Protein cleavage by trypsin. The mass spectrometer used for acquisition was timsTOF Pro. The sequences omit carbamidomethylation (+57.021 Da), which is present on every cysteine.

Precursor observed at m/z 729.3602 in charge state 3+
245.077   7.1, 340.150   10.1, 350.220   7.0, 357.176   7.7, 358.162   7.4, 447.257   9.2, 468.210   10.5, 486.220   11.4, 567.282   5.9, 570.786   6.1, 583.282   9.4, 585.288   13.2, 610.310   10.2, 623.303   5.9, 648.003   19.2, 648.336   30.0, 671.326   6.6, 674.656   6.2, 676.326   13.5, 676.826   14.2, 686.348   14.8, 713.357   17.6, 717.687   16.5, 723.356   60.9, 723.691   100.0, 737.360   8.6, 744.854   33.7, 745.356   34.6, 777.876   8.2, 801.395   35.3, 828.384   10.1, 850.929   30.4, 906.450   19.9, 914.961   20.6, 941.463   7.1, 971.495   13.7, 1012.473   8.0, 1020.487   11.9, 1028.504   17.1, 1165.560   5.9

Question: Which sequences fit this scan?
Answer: EDIQVLHWHSLDHESVNK [very high]

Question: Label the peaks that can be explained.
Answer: 245.077 b2+ | 340.150 b3-H2O+ | 350.220 int VLH | 357.176 int DIQ | 358.162 b3+ | 447.257 y4+ | 468.210 b4-H2O+ | 486.220 b4+ | 567.282 b5-H2O+ | 570.786 b9-H2O++ | 583.282 y10++ | 585.288 b5+ | 610.310 y15+++ | 623.303 b10++ | 648.003 y16+++ | 648.336 y16+++ isotope | 671.326 b11-NH3++ | 676.326 y11++ | 676.826 y11++ isotope | 686.348 y17+++ | 713.357 y6+ | 723.356 precursor-H2O+++ | 723.691 precursor-NH3+++ | 737.360 b12++ | 744.854 y12++ | 745.356 y12++ isotope | 801.395 y13++ | 828.384 y7+ | 850.929 y14++ | 906.450 y15-NH3++ | 914.961 y15++ | 941.463 y8+ | 971.495 y16++ | 1020.487 b17++ | 1028.504 y9+ | 1165.560 y10+